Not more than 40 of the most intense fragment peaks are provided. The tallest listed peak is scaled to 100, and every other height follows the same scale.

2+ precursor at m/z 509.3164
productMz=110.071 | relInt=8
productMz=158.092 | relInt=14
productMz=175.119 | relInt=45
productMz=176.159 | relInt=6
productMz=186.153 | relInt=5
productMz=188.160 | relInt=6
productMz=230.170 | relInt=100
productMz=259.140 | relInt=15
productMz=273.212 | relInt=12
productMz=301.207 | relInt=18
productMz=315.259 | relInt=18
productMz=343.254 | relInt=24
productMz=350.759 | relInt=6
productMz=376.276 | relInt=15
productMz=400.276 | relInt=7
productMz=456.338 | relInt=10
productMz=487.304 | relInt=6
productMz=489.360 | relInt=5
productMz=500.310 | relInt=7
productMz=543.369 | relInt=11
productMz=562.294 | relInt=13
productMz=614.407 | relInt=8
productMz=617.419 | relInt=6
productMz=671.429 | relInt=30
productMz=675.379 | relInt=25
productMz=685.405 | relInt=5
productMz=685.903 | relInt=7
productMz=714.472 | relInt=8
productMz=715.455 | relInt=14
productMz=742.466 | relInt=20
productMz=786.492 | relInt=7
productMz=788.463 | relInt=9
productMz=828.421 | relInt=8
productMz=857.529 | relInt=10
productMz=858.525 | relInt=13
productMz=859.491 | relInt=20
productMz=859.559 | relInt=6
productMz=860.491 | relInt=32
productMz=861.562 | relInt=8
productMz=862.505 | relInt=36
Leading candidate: (tmt)-LLSAGATR
Chance of being right: 0.99
Lower-ranked matches: -
Modifications: a TMT 6/10/11-plex tag on the N-terminus | Calculated mass: 1016.6181 Da | Mass error: +0.1 ppm | Bonds covered: 7 of 7 | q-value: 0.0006 | Precursor neutral mass: 1016.618 Da | Stretches of unproven order: none
Marked peaks: y1-NH3 = 158.09; y1 = 175.12; cleaved tag = 230.17; y2-NH3 = 259.14; a1 = 315.26; b1 = 343.25; b2 = 456.34; p-H2O++ = 500.31; b3 = 543.37; y6 = 562.29; b4 = 614.41; b5 = 671.43; y7 = 675.38; a6 = 714.47; b6 = 742.47

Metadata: The analysed material came from Rattus norvegicus. Recorded for this sample: strain: INS-1E; material: cell lysate; medium: Krebs-Ringer bicarbonate HEPES buffer; multiplexed conditions: high glucose 16.7 mM and low glucose 2.5 mM at 5, 30 and 60 min. Proteolytic enzyme: trypsin. Measurements were performed with LTQ Orbitrap Elite as the instrument.